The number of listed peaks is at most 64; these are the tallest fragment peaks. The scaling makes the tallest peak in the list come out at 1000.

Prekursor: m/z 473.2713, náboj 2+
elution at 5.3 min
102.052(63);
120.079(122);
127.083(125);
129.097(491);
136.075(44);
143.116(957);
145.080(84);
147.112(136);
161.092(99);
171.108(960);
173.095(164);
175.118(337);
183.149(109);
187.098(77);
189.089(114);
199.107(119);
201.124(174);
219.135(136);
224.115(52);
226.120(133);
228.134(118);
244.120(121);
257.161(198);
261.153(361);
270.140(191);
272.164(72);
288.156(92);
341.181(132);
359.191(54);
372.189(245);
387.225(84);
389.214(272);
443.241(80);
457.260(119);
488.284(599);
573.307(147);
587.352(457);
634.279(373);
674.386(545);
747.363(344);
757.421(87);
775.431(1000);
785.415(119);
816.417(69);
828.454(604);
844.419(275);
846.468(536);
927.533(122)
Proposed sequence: VATSVVQNK (prob. 0.99)
Modified residues: none | Theoretical neutral mass: 944.5291 Da | Backbone bonds with an ion: 8 of 8 | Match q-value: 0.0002 | Neutral mass: 944.528 Da | Residues the ladder does not order: none
Fragment ions: 143.12: a2 | 147.11: y1 | 161.09: internal TS-CO | 189.09: internal TS | 228.13: internal VQ | 261.15: y2 | 272.16: b3 | 288.16: internal TSV | 341.18: b4-H2O | 359.19: b4 | 372.19: y3-NH3 | 387.23: internal TSVV | 389.21: y3 | 488.28: y4 | 587.35: y5 | 674.39: y6 | 757.42: y7-H2O | 775.43: y7 | 828.45: y8-H2O | 846.47: y8

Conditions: enzyme=trypsin.